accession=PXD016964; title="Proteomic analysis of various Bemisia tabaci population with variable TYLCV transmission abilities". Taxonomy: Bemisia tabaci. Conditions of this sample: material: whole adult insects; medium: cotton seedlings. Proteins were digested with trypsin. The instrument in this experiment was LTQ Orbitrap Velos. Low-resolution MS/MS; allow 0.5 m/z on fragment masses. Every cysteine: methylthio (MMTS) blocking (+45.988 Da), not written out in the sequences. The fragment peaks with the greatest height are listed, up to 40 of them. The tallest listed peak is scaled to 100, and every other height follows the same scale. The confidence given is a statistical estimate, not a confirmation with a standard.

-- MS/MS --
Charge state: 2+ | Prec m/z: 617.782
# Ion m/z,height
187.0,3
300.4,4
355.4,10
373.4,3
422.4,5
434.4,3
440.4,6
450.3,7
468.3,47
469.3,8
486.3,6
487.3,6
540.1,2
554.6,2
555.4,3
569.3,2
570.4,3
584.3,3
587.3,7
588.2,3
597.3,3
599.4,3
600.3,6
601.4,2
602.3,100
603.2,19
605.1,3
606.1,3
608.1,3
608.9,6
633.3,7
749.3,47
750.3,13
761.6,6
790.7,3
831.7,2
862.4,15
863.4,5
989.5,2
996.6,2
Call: EGGELFPADGDK
Conf.: 90%
Mods: none
Chemical formula: C53H79N13O21
Share of listed intensity explained: 73%
Bonds covered: 4 of 11
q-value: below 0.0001
Protein match: NADP-dependent oxidoreductase domain-containing protein (BEMITA_LOCUS12668, A0A9P0F6R5)
Residues: 121-132
Protein's organism: Bemisia tabaci
Order taken from the database: E1-G2, G3-E4, P7-K12
Ions assigned: b2 (187.0); b5-H2O (468.3); b5-H2O isotope (469.3); b5 (486.3); y6-H2O (584.3); y6 (602.3); y6 isotope (603.2); prec-H2O++ (608.9); b6 (633.3); y7 (749.3); y7 isotope (750.3); y8 (862.4); y8 isotope (863.4)